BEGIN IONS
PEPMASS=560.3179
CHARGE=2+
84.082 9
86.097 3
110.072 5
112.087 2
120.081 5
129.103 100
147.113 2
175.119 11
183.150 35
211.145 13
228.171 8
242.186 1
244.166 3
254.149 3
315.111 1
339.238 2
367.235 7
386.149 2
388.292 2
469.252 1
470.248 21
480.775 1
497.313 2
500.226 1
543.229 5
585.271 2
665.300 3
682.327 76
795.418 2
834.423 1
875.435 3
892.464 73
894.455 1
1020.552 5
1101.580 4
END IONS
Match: VKPIPDTGHR (99%)
Modified residues: none | Molecular formula: C49H82N16O14 | Calculated monoisotopic mass: 1118.6196 Da | Intensity explained: 57% | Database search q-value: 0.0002 | Protein match: Probable M18 family aminopeptidase 2 (apeB, A0ABY3Z2E8) | Location: 94-103 | Species: Streptomyces rimosus
Fragment matches: imm. K-NH3 at 84.082; imm. L/I at 86.097; imm. H at 110.072; imm. R-NH3 at 112.087; y_1 at 175.119; b_2-NH3 at 211.145; b_2 at 228.171; int(KPI) at 339.238; y_4 at 470.248; y_5 at 585.271; y_6-NH3 at 665.300; y_6 at 682.327; y_7 at 795.418; y_8-NH3 at 875.435; y_8 at 892.464; y_9 at 1020.552

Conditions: The sample analysed here came from Streptomyces rimosus subsp. rimosus. Conditions of this sample: material: cells. Protein cleavage by trypsin. Instrument | Q Exactive HF. Processing: isotope clusters collapsed and converted to charge 1; other peaks left as measured.